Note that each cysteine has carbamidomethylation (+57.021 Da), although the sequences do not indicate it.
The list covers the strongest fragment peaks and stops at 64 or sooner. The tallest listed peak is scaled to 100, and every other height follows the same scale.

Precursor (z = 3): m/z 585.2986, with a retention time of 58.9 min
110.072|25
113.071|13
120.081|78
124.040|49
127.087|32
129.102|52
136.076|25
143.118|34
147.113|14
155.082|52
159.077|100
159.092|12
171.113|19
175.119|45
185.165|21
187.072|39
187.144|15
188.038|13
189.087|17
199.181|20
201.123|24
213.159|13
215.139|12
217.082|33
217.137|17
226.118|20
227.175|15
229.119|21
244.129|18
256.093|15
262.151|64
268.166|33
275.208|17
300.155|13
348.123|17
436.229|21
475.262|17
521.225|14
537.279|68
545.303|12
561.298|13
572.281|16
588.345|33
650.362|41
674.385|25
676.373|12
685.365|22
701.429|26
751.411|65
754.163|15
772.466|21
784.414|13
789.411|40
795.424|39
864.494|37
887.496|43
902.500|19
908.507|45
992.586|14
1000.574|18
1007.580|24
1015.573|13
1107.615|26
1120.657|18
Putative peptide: N[+0.9840]ASEMIDKLTLTFNR - 95%
Formula: C75H124N20O26S
Monoisotopic mass: 1752.8716 Da
Precursor mass error: +1.3 ppm
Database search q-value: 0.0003
Measured neutral mass: 1752.874 Da
Residues the ladder does not order: N1-A2, S3-E4, M5-I6, F13-N14
Peaks accounted for:
110.072|25 "unknown"
113.071|13 "unknown"
120.081|78 "Imm-F"
124.040|49 "unknown"
127.087|32 "unknown"
129.102|52 "unknown"
136.076|25 "unknown"
143.118|34 "unknown"
147.113|14 "unknown"
155.082|52 "unknown"
159.077|100 "a2"
159.092|12 "unknown"
171.113|19 "unknown"
175.119|45 "y1"
185.165|21 "unknown"
187.072|39 "b2"
187.144|15 "unknown"
188.038|13 "unknown"
189.087|17 "unknown"
199.181|20 "unknown"
201.123|24 "unknown"
213.159|13 "unknown"
215.139|12 "unknown"
217.082|33 "unknown"
217.137|17 "unknown"
226.118|20 "unknown"
227.175|15 "unknown"
229.119|21 "unknown"
244.129|18 "unknown"
256.093|15 "b3-H2O"
262.151|64 "unknown"
268.166|33 "unknown"
275.208|17 "unknown"
300.155|13 "unknown"
348.123|17 "int SEM"
436.229|21 "y3"
475.262|17 "unknown"
521.225|14 "unknown"
537.279|68 "y4"
545.303|12 "y9-H2O²⁺"
561.298|13 "unknown"
572.281|16 "unknown"
588.345|33 "unknown"
650.362|41 "y5"
674.385|25 "unknown"
676.373|12 "y11²⁺"
685.365|22 "unknown"
701.429|26 "unknown"
751.411|65 "y6"
754.163|15 "unknown"
772.466|21 "unknown"
784.414|13 "y13²⁺"
789.411|40 "unknown"
795.424|39 "unknown"
864.494|37 "y7"
887.496|43 "unknown"
902.500|19 "unknown"
908.507|45 "unknown"
992.586|14 "y8"
1000.574|18 "unknown"
1007.580|24 "unknown"
1015.573|13 "unknown"
1107.615|26 "y9"
1120.657|18 "unknown"

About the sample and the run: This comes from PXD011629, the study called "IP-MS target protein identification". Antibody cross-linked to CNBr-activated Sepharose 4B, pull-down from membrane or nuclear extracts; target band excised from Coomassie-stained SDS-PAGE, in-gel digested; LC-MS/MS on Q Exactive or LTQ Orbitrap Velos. Sample details: material: SDS-PAGE gel band of immunoprecipitate; treatment: immunoprecipitation with monoclonal antibody; extract: antibody pull-down, in-gel digest. Enzyme used for proteolysis: trypsin. Precursor fragmentation: HCD.